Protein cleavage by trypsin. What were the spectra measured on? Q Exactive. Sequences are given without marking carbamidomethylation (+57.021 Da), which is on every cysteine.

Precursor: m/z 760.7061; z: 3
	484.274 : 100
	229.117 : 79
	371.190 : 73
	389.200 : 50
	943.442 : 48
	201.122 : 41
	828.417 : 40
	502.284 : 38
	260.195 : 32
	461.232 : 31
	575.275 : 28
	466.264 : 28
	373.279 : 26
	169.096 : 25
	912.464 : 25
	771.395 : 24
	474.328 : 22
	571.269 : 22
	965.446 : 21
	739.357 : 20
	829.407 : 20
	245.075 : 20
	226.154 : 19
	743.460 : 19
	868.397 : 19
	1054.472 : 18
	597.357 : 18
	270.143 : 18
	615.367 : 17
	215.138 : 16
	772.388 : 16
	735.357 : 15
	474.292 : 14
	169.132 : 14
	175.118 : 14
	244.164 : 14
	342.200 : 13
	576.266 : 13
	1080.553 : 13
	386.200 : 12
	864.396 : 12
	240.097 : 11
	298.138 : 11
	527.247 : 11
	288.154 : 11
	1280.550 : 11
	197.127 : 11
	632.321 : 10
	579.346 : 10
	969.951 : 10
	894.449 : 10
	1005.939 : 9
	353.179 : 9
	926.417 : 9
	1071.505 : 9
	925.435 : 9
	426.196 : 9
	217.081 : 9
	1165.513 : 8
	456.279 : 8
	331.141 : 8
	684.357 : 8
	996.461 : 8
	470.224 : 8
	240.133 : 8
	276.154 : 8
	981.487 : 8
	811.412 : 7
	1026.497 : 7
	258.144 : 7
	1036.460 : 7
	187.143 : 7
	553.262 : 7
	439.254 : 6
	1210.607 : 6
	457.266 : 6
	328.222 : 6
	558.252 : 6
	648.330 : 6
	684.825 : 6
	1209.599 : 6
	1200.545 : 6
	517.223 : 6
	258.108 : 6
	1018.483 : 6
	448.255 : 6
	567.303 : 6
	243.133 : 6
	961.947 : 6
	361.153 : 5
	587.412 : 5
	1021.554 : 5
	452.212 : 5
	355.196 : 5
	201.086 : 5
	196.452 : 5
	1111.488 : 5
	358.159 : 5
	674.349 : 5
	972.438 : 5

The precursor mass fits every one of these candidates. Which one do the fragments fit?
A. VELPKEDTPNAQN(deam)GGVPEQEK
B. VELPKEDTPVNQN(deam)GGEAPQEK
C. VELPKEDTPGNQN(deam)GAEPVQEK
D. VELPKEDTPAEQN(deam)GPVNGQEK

Answer: D

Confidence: 0.95
Peak annotations: 276.15 is y2+ +EK; 461.23 is y4+ +GQ; 575.28 is y5+ +N; 674.35 is y6+ +V; 771.40 is y7+ +P; 386.20 is y7++; 828.42 is y8+ +G; 943.44 is y9+ +N(deam); 1071.51 is y10+ +Q; 1200.55 is y11+ +E; 684.83 is y13++ +PA; 969.95 is y18++; 1026.50 is y19++ +L; 229.12 is b2+ +VE; 342.20 is b3+ +L; 439.25 is b4+ +P; 811.41 is b7+ +KED; 912.46 is b8+ +T; 1080.55 is b10+ +PA; 1209.60 is b11+ +E; 258.14 is y2-H2O+; 558.25 is y5-NH3+; 925.44 is y9-H2O+; 926.42 is y9-NH3+; 1054.47 is y10-NH3+; 527.25 is y10-H2O++; 894.45 is b8-H2O+; 201.12 is a2+; 270.14 is internal TPA; 298.14 is internal PAE; 355.20 is internal PKE; 426.20 is internal PAEQ; 470.22 is internal PKED; 571.27 is internal PKEDT; 1210.61 is b11+ isotope